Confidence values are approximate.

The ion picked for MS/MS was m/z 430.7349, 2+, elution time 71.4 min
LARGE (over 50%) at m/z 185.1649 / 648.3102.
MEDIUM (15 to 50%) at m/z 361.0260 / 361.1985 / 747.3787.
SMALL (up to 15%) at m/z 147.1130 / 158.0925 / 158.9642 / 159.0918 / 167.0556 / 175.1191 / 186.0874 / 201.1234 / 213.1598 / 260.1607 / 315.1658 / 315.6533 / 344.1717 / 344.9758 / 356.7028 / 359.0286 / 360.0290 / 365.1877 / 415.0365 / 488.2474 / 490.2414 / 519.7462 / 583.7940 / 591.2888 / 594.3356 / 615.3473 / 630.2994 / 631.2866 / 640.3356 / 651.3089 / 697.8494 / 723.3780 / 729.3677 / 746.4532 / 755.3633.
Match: LVGTEWR
Match probability: 99%
Monoisotopic mass: 859.4552 Da
Share of listed intensity explained: 70%
Backbone bonds with an ion: 6 of 6
From protein: Protein polybromo-1 (Pbrm1, Q8BSQ9)
Precursor neutral mass: 859.455 Da
Residues the ladder does not order: none
Fragment matches: y1 +R at 175.1191 | y2 +W at 361.1985 | y3 +E at 490.2414 | y4 +T at 591.2888 | y5 +G at 648.3102 | y6 +V at 747.3787 | b2 +LV at 213.1598 | y1-NH3 at 158.0925 | y2-NH3 at 344.1717 | y5-H2O at 630.2994 | y5-NH3 at 631.2866 | y5-H2O++ at 315.6533 | y6-H2O at 729.3677 | y6-H2O++ at 365.1877 | a2 at 185.1649 | immonium W at 159.0918

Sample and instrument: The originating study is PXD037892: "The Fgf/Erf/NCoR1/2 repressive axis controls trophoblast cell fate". Sample: Mus musculus. Recorded for this sample: strain: TSGFP trophoblast stem cell line; material: trophoblast stem cells; genotype: Tbl1x-3xFlag overexpression; treatment: PD0325901; dose: 3 µM; extract: anti-FLAG co-immunoprecipitation of nuclear extract, on-bead digest; method: Orbitrap Fusion Lumos. Digestion was done with trypsin. The experiment used HCD for fragmentation.